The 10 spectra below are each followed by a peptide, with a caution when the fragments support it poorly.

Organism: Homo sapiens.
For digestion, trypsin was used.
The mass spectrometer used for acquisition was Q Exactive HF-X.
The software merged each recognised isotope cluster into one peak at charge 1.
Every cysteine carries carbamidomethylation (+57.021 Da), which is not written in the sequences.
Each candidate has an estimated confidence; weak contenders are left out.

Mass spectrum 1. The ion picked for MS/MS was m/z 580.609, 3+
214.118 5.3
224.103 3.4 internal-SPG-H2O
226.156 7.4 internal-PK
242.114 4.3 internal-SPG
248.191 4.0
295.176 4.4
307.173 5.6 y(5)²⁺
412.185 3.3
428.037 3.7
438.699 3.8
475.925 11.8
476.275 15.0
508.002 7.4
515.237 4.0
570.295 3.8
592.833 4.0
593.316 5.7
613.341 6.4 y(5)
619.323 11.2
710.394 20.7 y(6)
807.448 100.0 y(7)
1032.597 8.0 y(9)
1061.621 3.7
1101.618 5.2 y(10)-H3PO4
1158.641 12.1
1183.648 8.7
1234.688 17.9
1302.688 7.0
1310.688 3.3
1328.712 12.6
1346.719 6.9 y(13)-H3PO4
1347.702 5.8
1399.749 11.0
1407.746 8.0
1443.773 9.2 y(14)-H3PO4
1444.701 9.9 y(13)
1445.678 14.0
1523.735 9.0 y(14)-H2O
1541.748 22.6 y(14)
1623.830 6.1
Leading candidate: [-17.0265]-QSPGSTS[+79.9663]PKPPHTLSR
P(correct): 85%
Next best: [-17.0265]-QSPGS[+79.9663]TSPKPPHTLSR (confidence 5%)
These differ only in where the modification sits.
Calculated monoisotopic mass: 1738.8040 Da; Matched intensity: 53%; Cleavages seen: 6 of 15

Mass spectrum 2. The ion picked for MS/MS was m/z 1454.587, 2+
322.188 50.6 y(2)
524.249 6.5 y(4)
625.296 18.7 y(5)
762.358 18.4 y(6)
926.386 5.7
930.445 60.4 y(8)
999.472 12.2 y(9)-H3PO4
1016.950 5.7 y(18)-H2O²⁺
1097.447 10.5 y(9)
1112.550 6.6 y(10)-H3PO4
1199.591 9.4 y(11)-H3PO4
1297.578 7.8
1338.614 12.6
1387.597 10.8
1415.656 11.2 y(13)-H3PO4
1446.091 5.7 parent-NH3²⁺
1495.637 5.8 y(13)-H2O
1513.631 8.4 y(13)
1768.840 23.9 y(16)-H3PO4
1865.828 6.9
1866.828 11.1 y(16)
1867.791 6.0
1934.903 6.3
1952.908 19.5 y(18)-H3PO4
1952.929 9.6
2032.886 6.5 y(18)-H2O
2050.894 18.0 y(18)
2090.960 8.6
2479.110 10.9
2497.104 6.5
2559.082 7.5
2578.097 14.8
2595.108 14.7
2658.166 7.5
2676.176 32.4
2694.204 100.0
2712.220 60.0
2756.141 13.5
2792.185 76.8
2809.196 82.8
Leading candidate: VDSSTNSS[+79.9663]PSPQQSESLS[+79.9663]PAHTSDFR
P(correct): 45%
Next best: VDS[+79.9663]STNSSPSPQQSESLS[+79.9663]PAHTSDFR (confidence 15%); VDSS[+79.9663]TNSSPSPQQSESLS[+79.9663]PAHTSDFR (confidence 15%); VDSST[+79.9663]NSSPSPQQSESLS[+79.9663]PAHTSDFR (confidence 5%)
These differ only in where the modification sits.

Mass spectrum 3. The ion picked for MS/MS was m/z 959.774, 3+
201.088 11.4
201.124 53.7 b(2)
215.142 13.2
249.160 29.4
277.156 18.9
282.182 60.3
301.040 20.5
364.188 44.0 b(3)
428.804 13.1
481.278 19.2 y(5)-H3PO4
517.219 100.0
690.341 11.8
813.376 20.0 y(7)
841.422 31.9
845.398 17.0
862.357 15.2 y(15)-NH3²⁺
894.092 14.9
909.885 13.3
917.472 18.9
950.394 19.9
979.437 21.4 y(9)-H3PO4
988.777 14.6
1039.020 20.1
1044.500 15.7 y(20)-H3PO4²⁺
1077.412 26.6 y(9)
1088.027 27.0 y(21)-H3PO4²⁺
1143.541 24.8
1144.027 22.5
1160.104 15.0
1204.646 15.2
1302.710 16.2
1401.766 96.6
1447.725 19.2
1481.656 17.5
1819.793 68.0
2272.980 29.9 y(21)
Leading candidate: TVYLQSALSSSTSAEKFPS[+79.9663]PHPS[+79.9663]PAK
P(correct): 90%
Next best: -
Calculated monoisotopic mass: 2876.3035 Da; Matched intensity: 27%; Cleavages seen: 5 of 25

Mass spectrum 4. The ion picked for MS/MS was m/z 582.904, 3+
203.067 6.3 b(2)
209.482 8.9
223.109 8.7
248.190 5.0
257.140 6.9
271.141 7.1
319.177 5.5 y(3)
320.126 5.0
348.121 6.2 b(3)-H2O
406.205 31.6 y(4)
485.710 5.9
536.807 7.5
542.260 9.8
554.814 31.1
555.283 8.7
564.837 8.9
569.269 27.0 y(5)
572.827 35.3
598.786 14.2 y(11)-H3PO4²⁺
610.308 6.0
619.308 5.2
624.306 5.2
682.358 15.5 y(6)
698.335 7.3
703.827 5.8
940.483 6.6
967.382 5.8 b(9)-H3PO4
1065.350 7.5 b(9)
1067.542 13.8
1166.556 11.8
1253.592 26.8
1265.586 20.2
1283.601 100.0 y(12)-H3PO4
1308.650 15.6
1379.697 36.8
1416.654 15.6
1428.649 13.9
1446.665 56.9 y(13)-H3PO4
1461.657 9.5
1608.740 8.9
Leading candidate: DSYSSS[+79.9663]RSDLYSSGR
P(correct): 55%
Next best: DSYSSSRS[+79.9663]DLYSSGR (confidence 25%); DSYSS[+79.9663]SRSDLYSSGR (confidence 15%)
These differ only in where the modification sits.

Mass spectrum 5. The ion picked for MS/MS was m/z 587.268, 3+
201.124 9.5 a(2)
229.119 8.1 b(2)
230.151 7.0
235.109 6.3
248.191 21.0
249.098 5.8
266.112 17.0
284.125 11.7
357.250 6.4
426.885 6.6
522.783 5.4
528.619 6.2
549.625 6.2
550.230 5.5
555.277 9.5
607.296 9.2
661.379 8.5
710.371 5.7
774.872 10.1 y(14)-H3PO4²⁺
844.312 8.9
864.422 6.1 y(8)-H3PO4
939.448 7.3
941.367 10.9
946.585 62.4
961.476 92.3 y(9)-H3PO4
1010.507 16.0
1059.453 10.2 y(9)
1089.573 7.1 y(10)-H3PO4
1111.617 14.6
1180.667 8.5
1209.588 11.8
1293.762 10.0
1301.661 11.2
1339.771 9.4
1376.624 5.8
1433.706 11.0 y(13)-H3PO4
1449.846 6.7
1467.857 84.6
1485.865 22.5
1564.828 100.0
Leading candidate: LDDQTKPGSLS[+79.9663]FSER
P(correct): 55%
Next best: LDDQTKPGS[+79.9663]LSFSER (confidence 15%); LDDQTKPGSLSFS[+79.9663]ER (confidence 15%)
These differ only in where the modification sits.

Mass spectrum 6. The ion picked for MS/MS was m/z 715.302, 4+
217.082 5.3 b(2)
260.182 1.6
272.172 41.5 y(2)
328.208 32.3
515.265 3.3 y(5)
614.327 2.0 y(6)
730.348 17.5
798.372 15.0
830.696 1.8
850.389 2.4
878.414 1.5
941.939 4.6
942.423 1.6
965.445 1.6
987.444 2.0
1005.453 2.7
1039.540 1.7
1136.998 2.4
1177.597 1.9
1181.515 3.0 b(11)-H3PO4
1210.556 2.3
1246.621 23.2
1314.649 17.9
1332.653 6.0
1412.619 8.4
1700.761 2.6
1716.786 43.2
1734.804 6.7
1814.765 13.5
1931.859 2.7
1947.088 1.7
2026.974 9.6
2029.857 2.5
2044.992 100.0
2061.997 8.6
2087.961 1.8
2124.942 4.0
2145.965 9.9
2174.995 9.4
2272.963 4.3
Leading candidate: SESGTDLREHS[+79.9663]PSES[+79.9663]EKEVVGADPR
P(correct): 15%
Next best: SESGTDLREHS[+79.9663]PS[+79.9663]ESEKEVVGADPR (confidence 10%); SES[+79.9663]GTDLREHSPSES[+79.9663]EKEVVGADPR (confidence 5%); SES[+79.9663]GTDLREHSPS[+79.9663]ESEKEVVGADPR (confidence 5%)
These differ only in where the modification sits.

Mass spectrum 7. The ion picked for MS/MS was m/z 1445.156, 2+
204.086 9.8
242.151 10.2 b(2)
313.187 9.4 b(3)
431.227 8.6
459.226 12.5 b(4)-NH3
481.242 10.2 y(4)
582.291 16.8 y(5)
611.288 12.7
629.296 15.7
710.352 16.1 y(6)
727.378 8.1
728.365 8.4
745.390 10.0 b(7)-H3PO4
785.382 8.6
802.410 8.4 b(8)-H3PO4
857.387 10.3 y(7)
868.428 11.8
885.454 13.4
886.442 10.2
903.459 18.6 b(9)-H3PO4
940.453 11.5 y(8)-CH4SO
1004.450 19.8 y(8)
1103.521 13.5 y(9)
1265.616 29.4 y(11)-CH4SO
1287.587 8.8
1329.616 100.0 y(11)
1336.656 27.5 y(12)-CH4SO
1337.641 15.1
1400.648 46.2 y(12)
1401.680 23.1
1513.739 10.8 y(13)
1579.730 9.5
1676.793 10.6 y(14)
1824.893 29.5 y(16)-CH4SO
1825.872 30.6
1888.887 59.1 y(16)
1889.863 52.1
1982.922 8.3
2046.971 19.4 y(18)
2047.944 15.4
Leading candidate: QLAYS[+79.9663]TVGTPDYIAPEVFM[+15.9949]QTGYNK
P(correct): 55%
Next best: QLAYST[+79.9663]VGTPDYIAPEVFM[+15.9949]QTGYNK (confidence 35%); QLAYSTVGT[+79.9663]PDYIAPEVFM[+15.9949]QTGYNK (confidence 5%)
These differ only in where the modification sits.

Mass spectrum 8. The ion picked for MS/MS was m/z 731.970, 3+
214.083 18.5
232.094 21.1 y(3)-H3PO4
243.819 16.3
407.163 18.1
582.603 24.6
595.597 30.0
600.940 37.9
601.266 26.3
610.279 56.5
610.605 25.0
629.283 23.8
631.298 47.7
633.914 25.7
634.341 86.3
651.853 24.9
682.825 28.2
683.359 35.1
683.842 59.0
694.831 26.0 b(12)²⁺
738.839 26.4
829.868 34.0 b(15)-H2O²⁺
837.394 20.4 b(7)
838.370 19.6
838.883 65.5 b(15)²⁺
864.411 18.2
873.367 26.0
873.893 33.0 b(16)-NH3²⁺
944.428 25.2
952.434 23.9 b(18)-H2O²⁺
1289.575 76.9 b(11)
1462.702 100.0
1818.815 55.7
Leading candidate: TSFNHHINSNHVSSNSTGS[+79.9663]S
P(correct): 20%
Next best: TSFNHHINSNHVS[+79.9663]SNSTGSS (confidence 20%); TSFNHHINSNHVSS[+79.9663]NSTGSS (confidence 15%); TSFNHHINSNHVSSNS[+79.9663]TGSS (confidence 15%)
These differ only in where the modification sits.

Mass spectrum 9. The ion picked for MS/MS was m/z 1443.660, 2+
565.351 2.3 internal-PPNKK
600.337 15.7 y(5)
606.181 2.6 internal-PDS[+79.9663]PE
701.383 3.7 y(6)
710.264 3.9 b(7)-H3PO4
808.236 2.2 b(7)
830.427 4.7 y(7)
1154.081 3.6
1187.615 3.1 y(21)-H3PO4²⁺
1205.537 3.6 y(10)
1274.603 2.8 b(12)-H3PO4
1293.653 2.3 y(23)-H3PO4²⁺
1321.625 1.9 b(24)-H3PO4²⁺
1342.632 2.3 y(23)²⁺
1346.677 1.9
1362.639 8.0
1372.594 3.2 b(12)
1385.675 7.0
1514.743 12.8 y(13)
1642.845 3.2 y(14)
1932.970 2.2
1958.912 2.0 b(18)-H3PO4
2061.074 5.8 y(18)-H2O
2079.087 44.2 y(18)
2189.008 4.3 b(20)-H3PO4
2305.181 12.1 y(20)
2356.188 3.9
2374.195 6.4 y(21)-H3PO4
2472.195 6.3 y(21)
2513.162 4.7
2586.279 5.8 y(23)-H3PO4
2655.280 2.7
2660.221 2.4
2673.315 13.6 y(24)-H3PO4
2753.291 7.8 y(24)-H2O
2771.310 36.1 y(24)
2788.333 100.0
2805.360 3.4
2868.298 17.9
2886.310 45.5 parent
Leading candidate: DSPDS[+79.9663]PEPPNKKPLVEMDETPQVEK
P(correct): 99%
Next best: -
Calculated monoisotopic mass: 2885.3042 Da; Matched intensity: 62%; Cleavages seen: 11 of 24

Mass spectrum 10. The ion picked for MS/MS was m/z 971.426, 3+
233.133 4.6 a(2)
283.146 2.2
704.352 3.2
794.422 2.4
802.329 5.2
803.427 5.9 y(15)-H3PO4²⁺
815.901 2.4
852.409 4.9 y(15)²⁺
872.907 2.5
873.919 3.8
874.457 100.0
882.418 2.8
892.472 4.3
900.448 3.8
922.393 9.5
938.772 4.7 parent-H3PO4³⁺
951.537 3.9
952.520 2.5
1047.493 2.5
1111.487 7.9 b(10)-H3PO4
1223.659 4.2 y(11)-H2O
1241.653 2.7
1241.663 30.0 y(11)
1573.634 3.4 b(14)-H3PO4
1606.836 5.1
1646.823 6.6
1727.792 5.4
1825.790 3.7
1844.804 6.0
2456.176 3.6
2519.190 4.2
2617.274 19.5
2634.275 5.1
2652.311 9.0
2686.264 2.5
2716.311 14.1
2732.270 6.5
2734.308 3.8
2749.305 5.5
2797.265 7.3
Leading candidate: M[+15.9949]ITNSLNHDS[+79.9663]PPST[+79.9663]PPRRPDTSTSK
P(correct): 30%
Next best: M[+15.9949]ITNS[+79.9663]LNHDSPPST[+79.9663]PPRRPDTSTSK (confidence 5%); M[+15.9949]ITNSLNHDS[+79.9663]PPS[+79.9663]TPPRRPDTSTSK (confidence 5%); M[+15.9949]IT[+79.9663]NSLNHDSPPST[+79.9663]PPRRPDTSTSK (confidence 5%)
These differ only in where the modification sits.